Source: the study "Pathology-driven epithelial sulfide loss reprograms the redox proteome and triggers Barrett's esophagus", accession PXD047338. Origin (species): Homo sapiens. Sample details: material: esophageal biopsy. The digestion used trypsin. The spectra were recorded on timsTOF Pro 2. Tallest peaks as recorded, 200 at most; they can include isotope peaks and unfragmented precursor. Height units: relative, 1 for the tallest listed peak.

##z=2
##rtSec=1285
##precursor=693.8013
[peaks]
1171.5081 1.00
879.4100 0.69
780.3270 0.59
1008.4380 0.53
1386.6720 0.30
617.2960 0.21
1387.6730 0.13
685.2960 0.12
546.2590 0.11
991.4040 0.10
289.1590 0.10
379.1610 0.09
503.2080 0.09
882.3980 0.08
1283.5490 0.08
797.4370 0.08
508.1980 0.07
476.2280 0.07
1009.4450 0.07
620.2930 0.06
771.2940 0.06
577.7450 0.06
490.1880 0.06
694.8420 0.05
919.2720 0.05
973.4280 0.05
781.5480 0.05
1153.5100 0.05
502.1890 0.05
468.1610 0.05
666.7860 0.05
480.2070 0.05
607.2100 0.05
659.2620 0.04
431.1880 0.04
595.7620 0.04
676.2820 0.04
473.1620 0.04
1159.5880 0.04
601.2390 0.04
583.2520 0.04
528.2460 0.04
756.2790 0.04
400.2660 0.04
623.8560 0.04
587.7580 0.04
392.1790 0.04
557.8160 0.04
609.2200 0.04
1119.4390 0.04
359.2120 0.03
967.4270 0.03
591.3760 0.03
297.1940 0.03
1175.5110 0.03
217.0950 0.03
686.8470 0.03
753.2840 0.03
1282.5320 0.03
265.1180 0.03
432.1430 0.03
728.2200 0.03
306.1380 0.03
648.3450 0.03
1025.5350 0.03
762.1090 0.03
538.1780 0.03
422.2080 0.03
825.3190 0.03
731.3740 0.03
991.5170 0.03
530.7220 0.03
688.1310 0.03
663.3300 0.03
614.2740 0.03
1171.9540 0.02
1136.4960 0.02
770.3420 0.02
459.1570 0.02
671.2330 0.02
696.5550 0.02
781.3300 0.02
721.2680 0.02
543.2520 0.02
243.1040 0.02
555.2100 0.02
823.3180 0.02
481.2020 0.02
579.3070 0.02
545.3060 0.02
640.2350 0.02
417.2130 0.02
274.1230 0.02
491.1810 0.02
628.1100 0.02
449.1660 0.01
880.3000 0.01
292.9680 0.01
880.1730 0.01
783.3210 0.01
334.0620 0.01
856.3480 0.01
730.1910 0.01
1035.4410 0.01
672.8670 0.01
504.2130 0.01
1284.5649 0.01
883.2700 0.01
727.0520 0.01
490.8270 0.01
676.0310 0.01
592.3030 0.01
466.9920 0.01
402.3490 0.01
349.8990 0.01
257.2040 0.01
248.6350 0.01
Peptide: SQYEVM[Dioxidation]AEQNR, 0.90
Modifications: dioxidation on M6
Theoretical neutral mass: 1385.5881 Da
Share of listed intensity explained: 58%
Bond coverage: 8 of 10
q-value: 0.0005
From protein: Keratin, type I cytoskeletal 19 (KRT19, P08727)
Location: 254-264
Organism: Homo sapiens
Order not shown by the fragments: S1-Q2, N10-R11
Annotated peaks: 1171.51 is y9, 879.41 is y7, 780.33 is y6, 1008.44 is y8, 617.30 is y5, 685.30 is prec-NH3^2, 546.26 is y4, 991.40 is y8-NH3, 289.16 is y2, 379.16 is b3, 508.20 is b4, 1009.45 is y8 isotope, 577.75 is y9-NH3^2, 490.19 is b4-H2O, 1153.51 is y9-H2O, 480.21 is a4, 431.19 is y7-H2O^2, 528.25 is y4-H2O, 392.18 is int. YEV, 753.28 is b6-NH3, 1282.53 is y10-NH3, 781.33 is y6 isotope, 555.21 is int. YEVM[Dioxidation], 823.32 is b7-H2O, 417.21 is y3, 491.18 is b4-NH3